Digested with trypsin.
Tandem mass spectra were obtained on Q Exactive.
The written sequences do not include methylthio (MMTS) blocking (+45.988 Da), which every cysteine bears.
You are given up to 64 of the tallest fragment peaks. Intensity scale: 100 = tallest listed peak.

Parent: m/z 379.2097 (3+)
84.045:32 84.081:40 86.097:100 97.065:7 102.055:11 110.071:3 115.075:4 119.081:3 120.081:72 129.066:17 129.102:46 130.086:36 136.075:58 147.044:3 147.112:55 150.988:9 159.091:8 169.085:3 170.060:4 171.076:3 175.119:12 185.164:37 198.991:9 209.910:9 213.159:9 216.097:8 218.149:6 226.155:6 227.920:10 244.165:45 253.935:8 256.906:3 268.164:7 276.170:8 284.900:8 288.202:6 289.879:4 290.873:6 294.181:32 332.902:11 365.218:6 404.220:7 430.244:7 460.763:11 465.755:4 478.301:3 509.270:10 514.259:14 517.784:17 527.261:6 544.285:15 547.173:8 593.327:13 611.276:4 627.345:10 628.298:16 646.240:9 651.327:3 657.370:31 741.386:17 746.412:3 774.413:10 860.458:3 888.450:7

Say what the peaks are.
E-H2O immonium: 84.045
K-NH3 immonium: 84.081
L/I immonium: 86.097
E immonium: 102.055
F immonium: 120.081
y1-H2O: 129.102
y1-NH3: 130.086
y1: 147.112
b2: 216.097
y2-H2O: 276.170
y2: 294.181
y6 2+: 404.220
y7 2+: 460.763
y8-NH3 2+: 509.270
internal IRDE: 514.259
y8 2+: 517.784
y5: 651.327

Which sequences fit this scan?
1. TNIRDEIFK, probability 99%

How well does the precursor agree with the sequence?
We calculate m/z 379.2084, so the error is +3.5 ppm.

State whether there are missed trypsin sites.
The enzyme failed to cut after R4, giving a count of 1.